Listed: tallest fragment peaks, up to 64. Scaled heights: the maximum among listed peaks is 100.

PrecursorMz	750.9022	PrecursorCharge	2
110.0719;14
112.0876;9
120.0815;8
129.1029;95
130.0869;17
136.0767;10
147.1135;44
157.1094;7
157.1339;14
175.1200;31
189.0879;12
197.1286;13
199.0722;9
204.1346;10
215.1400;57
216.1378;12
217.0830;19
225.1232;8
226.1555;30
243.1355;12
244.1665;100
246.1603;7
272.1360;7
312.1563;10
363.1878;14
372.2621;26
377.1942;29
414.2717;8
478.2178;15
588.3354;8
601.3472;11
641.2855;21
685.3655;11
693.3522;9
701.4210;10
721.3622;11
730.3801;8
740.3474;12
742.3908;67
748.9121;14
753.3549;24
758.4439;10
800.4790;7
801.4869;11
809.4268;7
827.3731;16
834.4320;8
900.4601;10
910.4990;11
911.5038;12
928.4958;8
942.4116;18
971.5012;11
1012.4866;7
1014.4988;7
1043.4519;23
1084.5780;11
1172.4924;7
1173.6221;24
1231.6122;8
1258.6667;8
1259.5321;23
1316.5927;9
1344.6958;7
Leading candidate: RIIQMEEAIQNR - very strong
Mods: none | Theoretical neutral mass: 1499.7878 Da | Precursor error: +1.3 ppm | Cleavages seen: 7 of 11 | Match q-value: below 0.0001 | Residues whose order the peaks leave open: I3-E6, Q10-N11
Explained peaks:
ion	m/z
imm. R-NH3	112.0876
y1-H2O	157.1094
y1	175.1200
y2-NH3	272.1360
y5	601.3472
y6	730.3801
p-NH3^2	742.3908
b7	900.4601
b8	971.5012
b9	1084.5780
y10	1231.6122
y11	1344.6958
Likely also present: ELSETDSVYDSEK, charge 2, m/z 751.33; its peaks: y1 147.1135, b2 243.1355, y3 363.1878, y4 478.2178, y6 740.3474, y8 942.4116, y9 1043.4519, y10 1172.4924, y11 1259.5321

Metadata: The digest was prepared with trypsin. Fragment ions were generated by HCD.